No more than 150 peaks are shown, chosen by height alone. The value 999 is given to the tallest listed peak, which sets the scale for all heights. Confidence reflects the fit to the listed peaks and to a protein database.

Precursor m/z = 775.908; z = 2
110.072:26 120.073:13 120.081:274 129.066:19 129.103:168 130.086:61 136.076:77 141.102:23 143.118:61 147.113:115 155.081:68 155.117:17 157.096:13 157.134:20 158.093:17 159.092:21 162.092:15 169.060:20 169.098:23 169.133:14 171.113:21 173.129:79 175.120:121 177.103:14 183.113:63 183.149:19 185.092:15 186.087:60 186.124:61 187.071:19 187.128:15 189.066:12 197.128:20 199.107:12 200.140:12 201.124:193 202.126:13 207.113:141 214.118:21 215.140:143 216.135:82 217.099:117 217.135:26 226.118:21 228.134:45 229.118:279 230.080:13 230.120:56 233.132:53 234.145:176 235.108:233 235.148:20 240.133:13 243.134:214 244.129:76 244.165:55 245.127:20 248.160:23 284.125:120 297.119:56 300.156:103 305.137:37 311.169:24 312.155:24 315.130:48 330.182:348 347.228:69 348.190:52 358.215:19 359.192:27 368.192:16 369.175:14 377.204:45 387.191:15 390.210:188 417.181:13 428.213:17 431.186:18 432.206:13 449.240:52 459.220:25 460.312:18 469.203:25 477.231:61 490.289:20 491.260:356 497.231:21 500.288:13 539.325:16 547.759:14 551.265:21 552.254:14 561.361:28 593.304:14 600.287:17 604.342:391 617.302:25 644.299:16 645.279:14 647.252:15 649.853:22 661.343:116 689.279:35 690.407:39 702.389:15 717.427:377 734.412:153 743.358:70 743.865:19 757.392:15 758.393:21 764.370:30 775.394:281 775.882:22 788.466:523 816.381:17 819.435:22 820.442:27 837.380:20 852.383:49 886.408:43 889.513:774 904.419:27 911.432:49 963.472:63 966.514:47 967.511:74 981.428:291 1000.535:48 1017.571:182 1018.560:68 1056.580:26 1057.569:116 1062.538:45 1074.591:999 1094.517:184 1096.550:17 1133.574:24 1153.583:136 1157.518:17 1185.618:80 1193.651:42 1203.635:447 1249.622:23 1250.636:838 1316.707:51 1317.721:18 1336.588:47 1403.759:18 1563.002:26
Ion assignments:
mz,ion
120.081,immonium F
158.093,y1-NH3
169.060,int(EG-H2O)
173.129,int(SL-CO)
175.120,y1
183.113,int(SL-H2O)
186.087,int(GQ)
187.071,int(EG)
197.128,int(LT-H2O)
201.124,int(SL)
202.126,int(SL) 13C
207.113,a2
215.140,int(LT)
217.099,b2-H2O
235.108,b2
243.134,int(LE)
297.119,int(EGQ-H2O)
300.156,int(LEG)
315.130,int(EGQ)
330.182,b3-H2O
348.190,b3
387.191,int(SLEG)
390.210,y4
428.213,int(LEGQ)
449.240,a4
459.220,b4-H2O
477.231,b4
491.260,y5
500.288,y10-H2O^2
604.342,y6
644.299,b6-H2O
649.853,y13-H2O^2
717.427,y7
788.466,y8
889.513,y9
1000.535,y10-NH3
1017.571,y10
1056.580,y11-H2O
1057.569,y11-NH3
1074.591,y11
1185.618,y12-H2O
1203.635,y12
1403.759,y14
First choice: FSLEGQTALLTGGTR
Chance of being right: 90%
Formula: C67H111N19O23
Calculated mass: 1549.8100 Da
Cleavages seen: 12 of 14
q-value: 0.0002
Protein: Ketoreductase domain-containing protein (BJF96_g9471, A0A2J8BR09)
Taxon: Verticillium dahliae
Measured neutral mass: 1549.801 Da
Order not shown by the fragments: G12-T14

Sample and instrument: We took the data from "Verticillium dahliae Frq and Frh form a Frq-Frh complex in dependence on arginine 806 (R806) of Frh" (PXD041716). Sampled organism(s): Verticillium dahliae JR2. Conditions of this sample: strain: JR2; material: mycelium; medium: simulated xylem medium; time: 2 days; extract: GFP pull-down eluate. The digest was prepared with trypsin. Analysis was carried out on Q Exactive HF. Fragment peaks have been charge-reduced to 1+ wherever their charge could be determined.